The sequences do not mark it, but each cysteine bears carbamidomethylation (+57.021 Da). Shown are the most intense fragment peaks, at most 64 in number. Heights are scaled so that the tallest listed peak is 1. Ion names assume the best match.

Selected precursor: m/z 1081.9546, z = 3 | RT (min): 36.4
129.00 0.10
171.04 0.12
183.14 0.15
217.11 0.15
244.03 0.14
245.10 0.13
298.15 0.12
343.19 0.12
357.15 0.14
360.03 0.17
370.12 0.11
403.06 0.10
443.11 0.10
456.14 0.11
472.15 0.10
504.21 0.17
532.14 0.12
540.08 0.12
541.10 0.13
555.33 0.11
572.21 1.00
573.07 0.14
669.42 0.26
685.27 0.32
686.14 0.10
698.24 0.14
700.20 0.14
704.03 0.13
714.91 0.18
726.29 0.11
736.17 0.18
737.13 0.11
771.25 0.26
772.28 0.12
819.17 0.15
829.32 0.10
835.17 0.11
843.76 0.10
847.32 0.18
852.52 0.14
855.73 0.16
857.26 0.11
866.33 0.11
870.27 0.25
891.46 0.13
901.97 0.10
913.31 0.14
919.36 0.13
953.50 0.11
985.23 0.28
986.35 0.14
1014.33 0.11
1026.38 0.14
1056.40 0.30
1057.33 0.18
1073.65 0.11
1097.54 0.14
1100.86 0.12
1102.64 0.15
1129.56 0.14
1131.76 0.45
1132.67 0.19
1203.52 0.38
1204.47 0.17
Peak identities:
mz,ion
171.04,b2
370.12,b4
472.15,y4
669.42,y12++
726.29,b7
855.73,y16++
1131.76,y21++
Best match: AVAQLGWQQPTLIQSTAIPLLLEGKDVVVR (90%)
PTMs: none
Formula: C148H247N39O42
Monoisotopic mass: 3242.8391 Da
Share of listed intensity explained: 12%
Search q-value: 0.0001
Source protein: Probable ATP-dependent RNA helicase DDX56 (Ddx56, Q9VRI0)

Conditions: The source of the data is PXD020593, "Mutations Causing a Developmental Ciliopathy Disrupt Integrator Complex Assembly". Species in the dataset: Drosophila melanogaster and Homo sapiens. Digestion was done with trypsin. Instrument of acquisition: Orbitrap Fusion. Fragments were measured at unit resolution, so match them within 0.5 m/z.